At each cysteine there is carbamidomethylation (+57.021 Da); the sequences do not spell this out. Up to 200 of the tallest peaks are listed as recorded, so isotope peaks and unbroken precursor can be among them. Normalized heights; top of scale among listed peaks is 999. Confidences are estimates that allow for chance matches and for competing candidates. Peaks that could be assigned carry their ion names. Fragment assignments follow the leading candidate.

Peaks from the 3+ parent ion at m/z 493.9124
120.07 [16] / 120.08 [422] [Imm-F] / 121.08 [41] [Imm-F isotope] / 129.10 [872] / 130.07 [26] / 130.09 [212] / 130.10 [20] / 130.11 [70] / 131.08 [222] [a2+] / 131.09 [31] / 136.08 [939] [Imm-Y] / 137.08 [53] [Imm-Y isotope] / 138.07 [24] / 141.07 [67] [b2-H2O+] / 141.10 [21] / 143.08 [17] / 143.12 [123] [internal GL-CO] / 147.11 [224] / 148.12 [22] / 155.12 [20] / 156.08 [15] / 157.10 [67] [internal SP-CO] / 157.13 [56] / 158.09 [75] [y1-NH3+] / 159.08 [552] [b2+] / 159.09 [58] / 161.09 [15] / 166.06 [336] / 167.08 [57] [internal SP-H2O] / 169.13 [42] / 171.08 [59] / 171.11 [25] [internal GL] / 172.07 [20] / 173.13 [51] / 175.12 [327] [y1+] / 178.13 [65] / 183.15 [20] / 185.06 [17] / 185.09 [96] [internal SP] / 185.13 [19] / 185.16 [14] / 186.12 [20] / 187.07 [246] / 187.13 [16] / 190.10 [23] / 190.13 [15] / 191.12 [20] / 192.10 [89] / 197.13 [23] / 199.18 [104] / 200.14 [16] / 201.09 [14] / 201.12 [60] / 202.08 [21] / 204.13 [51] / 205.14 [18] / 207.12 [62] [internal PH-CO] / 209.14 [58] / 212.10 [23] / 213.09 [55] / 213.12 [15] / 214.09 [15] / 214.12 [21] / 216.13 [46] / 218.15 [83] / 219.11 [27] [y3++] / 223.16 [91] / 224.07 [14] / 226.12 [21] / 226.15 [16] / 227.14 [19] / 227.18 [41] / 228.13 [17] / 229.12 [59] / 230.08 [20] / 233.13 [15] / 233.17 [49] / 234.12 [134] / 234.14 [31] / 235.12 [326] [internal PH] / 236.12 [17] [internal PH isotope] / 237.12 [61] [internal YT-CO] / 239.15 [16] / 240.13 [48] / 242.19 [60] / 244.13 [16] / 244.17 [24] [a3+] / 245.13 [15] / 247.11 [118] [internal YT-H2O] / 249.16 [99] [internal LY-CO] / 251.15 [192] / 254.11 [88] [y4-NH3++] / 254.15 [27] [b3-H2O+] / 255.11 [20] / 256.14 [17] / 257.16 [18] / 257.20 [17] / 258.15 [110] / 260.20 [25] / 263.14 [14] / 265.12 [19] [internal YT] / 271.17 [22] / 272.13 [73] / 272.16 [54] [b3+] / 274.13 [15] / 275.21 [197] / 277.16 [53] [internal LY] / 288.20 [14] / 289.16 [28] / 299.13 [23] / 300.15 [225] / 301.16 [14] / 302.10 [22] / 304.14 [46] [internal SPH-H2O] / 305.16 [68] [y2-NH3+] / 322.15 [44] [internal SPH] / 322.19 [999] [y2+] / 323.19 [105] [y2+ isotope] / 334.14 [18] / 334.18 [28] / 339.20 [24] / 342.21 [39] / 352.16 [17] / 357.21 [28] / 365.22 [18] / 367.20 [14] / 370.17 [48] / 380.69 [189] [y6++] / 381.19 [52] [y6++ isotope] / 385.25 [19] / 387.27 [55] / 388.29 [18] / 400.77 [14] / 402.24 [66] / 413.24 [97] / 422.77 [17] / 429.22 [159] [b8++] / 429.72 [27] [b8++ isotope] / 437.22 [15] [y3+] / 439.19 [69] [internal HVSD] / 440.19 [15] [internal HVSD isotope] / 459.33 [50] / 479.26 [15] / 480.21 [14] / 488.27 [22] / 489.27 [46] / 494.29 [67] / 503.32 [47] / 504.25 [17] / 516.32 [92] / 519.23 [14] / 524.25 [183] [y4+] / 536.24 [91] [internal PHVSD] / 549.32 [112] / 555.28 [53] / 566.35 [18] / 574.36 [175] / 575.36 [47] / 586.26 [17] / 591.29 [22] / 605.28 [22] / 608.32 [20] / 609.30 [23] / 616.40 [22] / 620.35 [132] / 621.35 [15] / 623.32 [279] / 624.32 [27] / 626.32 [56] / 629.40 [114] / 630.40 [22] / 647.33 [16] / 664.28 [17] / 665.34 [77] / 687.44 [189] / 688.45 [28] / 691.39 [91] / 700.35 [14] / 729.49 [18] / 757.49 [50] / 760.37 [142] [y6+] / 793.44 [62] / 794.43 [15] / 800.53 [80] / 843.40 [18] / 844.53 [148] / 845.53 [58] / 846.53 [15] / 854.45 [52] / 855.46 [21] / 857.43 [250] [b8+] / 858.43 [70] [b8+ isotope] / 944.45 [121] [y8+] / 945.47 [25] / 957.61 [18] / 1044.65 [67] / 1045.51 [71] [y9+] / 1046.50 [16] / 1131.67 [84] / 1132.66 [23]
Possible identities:
  TGLYTSPHVSDFR	almost certain
Modified residues: none
Formula: C66H98N18O21
Mass error: -0.0 ppm
Explained intensity: 45%
Cleavages seen: 10 of 12
Protein: Dihydrofolate synthase/folylpolyglutamate synthase (TDE_1084, Q73NR8)
Location: 73-85
Taxon: Treponema denticola
Residues the ladder does not order: T1-G2, S6-P7
Further peaks fit a co-eluting peptide: DALIDAIKK (2+, m/z 493.80): y1+ 147.11, b2+ 187.07, y2+ 275.21, b3+ 300.15, y3+ 388.29, b4+ 413.24, y4+ 459.33, y5+ 574.36, y6+ 687.44

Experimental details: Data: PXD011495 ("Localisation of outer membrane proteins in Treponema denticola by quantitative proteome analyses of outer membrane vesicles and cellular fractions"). The analysed material came from Treponema denticola ATCC 35405. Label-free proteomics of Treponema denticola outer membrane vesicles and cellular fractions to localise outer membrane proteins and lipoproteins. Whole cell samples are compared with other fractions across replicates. Protein cleavage by trypsin. Spectra were acquired on Q Exactive.